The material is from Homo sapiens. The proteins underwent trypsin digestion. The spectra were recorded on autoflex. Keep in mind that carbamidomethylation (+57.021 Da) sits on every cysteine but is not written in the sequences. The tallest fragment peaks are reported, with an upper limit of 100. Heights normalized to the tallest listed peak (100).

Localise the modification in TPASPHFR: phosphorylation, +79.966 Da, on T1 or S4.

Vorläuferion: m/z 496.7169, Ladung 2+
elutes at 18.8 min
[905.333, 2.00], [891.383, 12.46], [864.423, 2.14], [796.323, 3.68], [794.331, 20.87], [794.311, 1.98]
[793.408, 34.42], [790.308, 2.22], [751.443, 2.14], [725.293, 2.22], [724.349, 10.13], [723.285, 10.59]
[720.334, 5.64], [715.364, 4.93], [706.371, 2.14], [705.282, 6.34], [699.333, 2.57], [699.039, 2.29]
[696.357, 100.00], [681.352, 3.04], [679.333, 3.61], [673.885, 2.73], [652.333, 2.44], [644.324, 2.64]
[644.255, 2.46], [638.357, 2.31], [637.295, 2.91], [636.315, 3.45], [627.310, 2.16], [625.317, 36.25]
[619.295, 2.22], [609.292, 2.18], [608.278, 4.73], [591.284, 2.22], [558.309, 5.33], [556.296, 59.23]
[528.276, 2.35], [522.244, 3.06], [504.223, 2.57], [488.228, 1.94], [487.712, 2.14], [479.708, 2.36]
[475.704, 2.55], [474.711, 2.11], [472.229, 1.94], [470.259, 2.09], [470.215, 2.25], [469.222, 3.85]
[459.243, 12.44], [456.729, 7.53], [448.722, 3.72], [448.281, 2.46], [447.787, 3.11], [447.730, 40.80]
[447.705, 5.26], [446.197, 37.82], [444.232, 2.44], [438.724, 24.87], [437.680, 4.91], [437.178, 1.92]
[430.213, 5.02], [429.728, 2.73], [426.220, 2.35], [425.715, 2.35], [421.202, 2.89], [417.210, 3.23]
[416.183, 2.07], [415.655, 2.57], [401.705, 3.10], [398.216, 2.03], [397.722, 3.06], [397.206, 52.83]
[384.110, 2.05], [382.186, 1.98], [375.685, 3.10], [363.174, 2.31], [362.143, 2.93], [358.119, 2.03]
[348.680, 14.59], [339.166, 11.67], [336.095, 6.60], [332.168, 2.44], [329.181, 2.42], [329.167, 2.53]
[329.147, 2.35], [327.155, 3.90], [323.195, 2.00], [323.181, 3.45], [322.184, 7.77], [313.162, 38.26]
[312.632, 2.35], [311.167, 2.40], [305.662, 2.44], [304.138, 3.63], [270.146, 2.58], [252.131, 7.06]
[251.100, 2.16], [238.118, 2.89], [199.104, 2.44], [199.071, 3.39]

So it is S4: TPAS(ph)PHFR. It is S4, and not T1, that fits y7++ at 446.197, y6 at 794.331 and y7 at 891.383.

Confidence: confident
Peak identities: 322.184 = y2, 459.243 = y3, 556.296 = y4, 723.285 = y5, 362.143 = y5++, 794.331 = y6, 891.383 = y7, 446.197 = y7++, 199.104 = b2, 270.146 = b3, 625.317 = y5-H3PO4, 705.282 = y5-H2O, 313.162 = y5-H3PO4++, 696.357 = y6-H3PO4, 348.680 = y6-H3PO4++, 793.408 = y7-H3PO4, 397.206 = y7-H3PO4++, 437.680 = y7-NH3++, 252.131 = b3-H2O, 339.166 = b4-H3PO4, 720.334 = b7-H3PO4, 447.730 = precursor-H3PO4++, 487.712 = precursor-H2O++, 336.095 = int(PAS(ph)), 382.186 = int(PHF)